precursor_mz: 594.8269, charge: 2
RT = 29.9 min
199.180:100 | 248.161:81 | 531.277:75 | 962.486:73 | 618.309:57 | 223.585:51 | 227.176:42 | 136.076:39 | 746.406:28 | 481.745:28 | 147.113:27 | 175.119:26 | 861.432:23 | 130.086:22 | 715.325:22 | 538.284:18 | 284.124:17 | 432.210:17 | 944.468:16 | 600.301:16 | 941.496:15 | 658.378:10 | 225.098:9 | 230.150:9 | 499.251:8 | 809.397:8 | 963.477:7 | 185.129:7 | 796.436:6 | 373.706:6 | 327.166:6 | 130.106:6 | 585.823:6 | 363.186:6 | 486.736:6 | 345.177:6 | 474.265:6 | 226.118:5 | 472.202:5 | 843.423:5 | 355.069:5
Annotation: 147.113 is y1, 248.161 is y2, 363.186 is y3, 531.277 is y5, 618.309 is y6, 746.406 is y7, 373.706 is y7++, 861.432 is y8, 962.486 is y9, 481.745 is y9++, 538.284 is y10++, 227.176 is b2, 658.378 is b6, 941.496 is b9, 130.086 is y1-NH3, 230.150 is y2-H2O, 345.177 is y3-H2O, 600.301 is y6-H2O, 843.423 is y8-H2O, 944.468 is y9-H2O, 199.180 is a2, 585.823 is p-H2O++, 284.124 is int. PAD, 432.210 is int. TDKS
Proposed sequence: LLTDKSPADTK
Match confidence: confident
Calculated monoisotopic mass: 1187.6398 Da
Mass error: -0.4 ppm
Share of listed intensity explained: 76%
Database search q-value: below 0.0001
Protein match: Allene oxide synthase, chloroplastic (KK1_012307, A0A151TG67)
Protein positions: 181-191
Taxon: Cajanus cajan
Observed mass: 1187.639 Da
Residues the ladder does not order: P7-A8

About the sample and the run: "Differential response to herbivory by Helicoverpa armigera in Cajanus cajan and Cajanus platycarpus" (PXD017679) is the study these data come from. Sample origin: Cajanus cajan. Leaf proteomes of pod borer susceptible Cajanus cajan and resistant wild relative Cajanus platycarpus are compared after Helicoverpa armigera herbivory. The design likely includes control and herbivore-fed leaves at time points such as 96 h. The sample: material: leaf. The enzyme used for digestion was trypsin. Instrument used: Q Exactive HF.